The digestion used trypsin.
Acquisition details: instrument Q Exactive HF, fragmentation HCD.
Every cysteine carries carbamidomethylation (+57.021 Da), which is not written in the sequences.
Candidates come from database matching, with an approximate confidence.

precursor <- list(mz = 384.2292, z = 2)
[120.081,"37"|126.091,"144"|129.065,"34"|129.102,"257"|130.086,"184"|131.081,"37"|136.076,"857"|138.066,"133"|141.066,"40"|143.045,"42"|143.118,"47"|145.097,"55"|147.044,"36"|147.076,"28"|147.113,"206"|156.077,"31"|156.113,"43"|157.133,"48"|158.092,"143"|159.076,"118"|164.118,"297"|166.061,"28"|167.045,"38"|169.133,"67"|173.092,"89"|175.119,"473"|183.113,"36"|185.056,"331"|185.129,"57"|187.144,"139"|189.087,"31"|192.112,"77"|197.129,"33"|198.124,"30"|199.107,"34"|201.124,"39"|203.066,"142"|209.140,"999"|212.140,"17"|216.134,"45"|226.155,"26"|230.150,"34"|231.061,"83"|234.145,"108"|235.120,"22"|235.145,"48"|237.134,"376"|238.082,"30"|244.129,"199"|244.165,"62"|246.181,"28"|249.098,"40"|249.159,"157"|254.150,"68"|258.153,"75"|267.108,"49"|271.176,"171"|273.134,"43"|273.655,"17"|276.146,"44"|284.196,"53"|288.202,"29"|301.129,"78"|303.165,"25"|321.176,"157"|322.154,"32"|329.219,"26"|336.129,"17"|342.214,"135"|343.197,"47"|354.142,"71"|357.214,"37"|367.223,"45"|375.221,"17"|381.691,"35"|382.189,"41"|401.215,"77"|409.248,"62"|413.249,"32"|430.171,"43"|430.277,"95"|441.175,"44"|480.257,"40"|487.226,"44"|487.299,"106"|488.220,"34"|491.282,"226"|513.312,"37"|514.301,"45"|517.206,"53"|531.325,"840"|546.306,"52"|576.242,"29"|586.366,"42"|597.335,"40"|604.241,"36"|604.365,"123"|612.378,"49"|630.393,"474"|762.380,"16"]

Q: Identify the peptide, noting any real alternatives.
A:
- HVTAALR (prob. 0.98)

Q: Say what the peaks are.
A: {"209.14": "a2", "531.33": "y5", "630.39": "y6", "175.12": "y1", "237.13": "b2", "244.13": "internal TAA", "271.18": "y2-NH3", "158.09": "y1-NH3", "342.21": "y3-NH3", "430.28": "y4", "612.38": "y6-H2O", "343.20": "internal VTAA", "514.30": "y5-NH3", "480.26": "b5", "357.21": "internal TAAL", "513.31": "y5-H2O", "413.25": "y4-NH3", "288.20": "y2", "375.22": "precursor-H2O++"}

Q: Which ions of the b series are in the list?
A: b2 and b5.

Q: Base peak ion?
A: Ion a2 is the peak at m/z 209.140: the first 2 residues (HV), charge 1+, minus CO.

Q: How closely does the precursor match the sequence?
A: Calc. m/z 384.2298, error -1.5 ppm.